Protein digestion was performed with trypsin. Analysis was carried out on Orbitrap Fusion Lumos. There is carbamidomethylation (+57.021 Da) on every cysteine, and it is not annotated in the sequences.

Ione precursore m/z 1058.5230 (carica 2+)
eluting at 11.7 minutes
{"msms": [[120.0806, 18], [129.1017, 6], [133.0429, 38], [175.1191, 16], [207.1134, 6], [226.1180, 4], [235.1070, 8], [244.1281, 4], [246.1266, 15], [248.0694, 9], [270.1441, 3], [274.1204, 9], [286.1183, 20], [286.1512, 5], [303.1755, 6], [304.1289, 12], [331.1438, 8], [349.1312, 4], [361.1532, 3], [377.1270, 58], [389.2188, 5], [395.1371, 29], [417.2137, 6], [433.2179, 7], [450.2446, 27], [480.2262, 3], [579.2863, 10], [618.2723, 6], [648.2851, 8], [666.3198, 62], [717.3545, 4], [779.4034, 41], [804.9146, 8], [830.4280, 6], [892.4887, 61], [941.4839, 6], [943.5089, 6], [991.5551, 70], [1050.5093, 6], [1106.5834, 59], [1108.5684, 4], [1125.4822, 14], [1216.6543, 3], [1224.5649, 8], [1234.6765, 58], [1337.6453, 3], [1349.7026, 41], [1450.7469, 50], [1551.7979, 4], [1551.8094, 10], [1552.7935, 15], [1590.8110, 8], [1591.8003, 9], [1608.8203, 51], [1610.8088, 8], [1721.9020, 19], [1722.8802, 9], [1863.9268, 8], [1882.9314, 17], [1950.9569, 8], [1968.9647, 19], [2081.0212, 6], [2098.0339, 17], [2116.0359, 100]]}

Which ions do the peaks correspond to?
175.1191 -> y1; 303.1755 -> y2; 450.2446 -> y3; 579.2863 -> y4; 666.3198 -> y5; 779.4034 -> y6; 892.4887 -> y7; 991.5551 -> y8; 1106.5834 -> y9; 1234.6765 -> y10; 1349.7026 -> y11; 1551.7979 -> y13; 1608.8203 -> y14; 804.9146 -> y14(2+); 1721.9020 -> y15; 1968.9647 -> y17; 235.1070 -> b2; 395.1371 -> b3; 1125.4822 -> b10; 1224.5649 -> b11; 1337.6453 -> b12; 286.1512 -> y2-NH3; 433.2179 -> y3-NH3; 1590.8110 -> y14-H2O; 1591.8003 -> y14-NH3; 1863.9268 -> y16-H2O; 1950.9569 -> y17-H2O; 377.1270 -> b3-H2O; 648.2851 -> b6-H2O; 717.3545 -> b13-NH3(2+); 207.1134 -> a2; 2116.0359 -> precursor; 244.1281 -> int DK; 246.1266 -> int CL-CO; 248.0694 -> int SC; 274.1204 -> int CL; 331.1438 -> int CLG; 361.1532 -> int SCL; 120.0806 -> Imm-F; 133.0429 -> Imm-C(cam)

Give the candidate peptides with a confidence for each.
1. FSCLGTTDKDVLISEFQR | 0.99

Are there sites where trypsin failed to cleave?
The number of missed sites is 1: after K9.

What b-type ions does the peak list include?
b2, b3, b10, b11 and b12.

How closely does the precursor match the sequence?
The calculated m/z comes out at 1058.5226, for an error of +0.4 ppm.